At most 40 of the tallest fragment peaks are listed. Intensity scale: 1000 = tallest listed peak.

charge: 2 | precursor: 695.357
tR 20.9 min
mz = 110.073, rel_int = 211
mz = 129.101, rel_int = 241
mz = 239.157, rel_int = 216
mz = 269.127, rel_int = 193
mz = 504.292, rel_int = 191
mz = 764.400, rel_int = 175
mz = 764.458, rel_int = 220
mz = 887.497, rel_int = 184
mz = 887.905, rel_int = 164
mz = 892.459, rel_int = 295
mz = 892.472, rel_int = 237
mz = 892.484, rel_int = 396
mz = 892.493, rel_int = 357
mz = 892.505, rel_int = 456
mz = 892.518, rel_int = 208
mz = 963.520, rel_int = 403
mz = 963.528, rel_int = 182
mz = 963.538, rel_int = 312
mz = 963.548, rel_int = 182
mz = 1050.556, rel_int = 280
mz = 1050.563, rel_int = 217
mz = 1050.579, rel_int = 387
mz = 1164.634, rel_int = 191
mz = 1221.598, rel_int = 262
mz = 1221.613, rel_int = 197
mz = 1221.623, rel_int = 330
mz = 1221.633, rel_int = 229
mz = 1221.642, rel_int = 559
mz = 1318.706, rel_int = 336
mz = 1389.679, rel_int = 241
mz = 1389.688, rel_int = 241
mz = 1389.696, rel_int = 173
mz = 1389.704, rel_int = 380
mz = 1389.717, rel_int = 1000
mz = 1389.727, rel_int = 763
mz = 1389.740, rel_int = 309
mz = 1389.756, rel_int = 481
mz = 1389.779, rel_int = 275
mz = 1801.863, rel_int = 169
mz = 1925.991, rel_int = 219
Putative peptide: APGNSAGAFLIRES (confidence 99%)
Molecular formula: C60H96N18O20
Share of listed intensity explained: 24%
Backbone bonds with an ion: 8 of 13
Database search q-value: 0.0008
Source protein: Tyrosine-protein kinase Lyn (LYN, P07948)
Measured neutral mass: 1388.699 Da
Order not shown by the fragments: G7-A8, F9-L10, I11-S14
Fragment annotation: 504.292: y4 | 764.458: y6 | 892.493: y8 | 963.528: y9 | 1050.556: y10 | 1164.634: y11 | 1221.623: y12 | 1318.706: y13 | 1389.727: p

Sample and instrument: The sample derives from Homo sapiens. Recorded for this sample: run type: fraction series; strain: IHW09100; material: HLA-homozygous B lymphoblastoid cells; medium: RPMI with 15% fetal bovine serum and sodium pyruvate; extract: HLA-DQ-bound peptides (SPVL3 antibody affinity eluate); fraction: RP-HPLC fraction 21. Peptides analyzed as is, no protease digest. Spectrometer: TripleTOF 5600.